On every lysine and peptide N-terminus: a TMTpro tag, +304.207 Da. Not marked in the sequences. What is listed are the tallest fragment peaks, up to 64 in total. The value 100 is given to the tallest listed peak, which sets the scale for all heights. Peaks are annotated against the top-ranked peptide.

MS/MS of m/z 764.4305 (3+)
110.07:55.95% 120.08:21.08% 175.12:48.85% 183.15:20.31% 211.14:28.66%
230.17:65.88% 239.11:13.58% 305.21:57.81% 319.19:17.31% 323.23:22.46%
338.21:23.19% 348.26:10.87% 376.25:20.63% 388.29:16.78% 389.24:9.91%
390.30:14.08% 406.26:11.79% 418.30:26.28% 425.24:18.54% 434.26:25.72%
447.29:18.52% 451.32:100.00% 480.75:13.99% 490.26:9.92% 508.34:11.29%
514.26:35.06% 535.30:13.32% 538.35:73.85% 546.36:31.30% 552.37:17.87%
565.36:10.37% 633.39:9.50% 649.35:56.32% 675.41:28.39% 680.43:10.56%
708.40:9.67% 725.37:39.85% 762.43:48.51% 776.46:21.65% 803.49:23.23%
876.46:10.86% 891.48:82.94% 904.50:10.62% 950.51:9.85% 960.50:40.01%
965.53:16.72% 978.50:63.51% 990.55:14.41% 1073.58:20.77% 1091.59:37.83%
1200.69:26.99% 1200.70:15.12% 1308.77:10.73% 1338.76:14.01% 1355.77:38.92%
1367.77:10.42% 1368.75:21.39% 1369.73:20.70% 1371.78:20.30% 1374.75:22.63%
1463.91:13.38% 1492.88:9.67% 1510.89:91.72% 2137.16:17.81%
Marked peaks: y1 +K (451.32), y2 +S (538.35), y3 +H (675.41), y3++ (338.21), y4 +T (776.46), y6 +VD (990.55), y8 +PL (1200.69), b1 +E (434.26), b2 +T (535.30), b3 +N (649.35), b4 +L (762.43), b5 +E (891.48), b6 +S (978.50), b7 +L (1091.59), b6-H2O (960.50), b7-H2O (1073.58), a1 (406.26), a6 (950.51), int(LP-CO) (183.15), int(LP) (211.14), int(TH) (239.11), int(PLVD) (425.24), imm. H (110.07), whole tag (305.21)
What it could be:
1) ETNLESLPLVDTHSK, 99%
Modified residues: only the fixed ones | Calculated monoisotopic mass: 2290.2666 Da | Mass error: +1.4 ppm | Intensity explained: 51% | Bonds covered: 12 of 14 | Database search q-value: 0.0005 | Protein match: Vimentin (Vim, P20152) | Protein positions: 425-439 | Taxon: Mus musculus | Order not shown by the fragments: P8-L9, V10-D11

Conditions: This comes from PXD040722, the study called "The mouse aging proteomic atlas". organism=Mus musculus. The sample: strain: C57BL/6J; genotype: wild type; mixed in run: ages 6, 15, 24 and 30 months. The digestion used trypsin. The spectra were recorded on Orbitrap Fusion Lumos.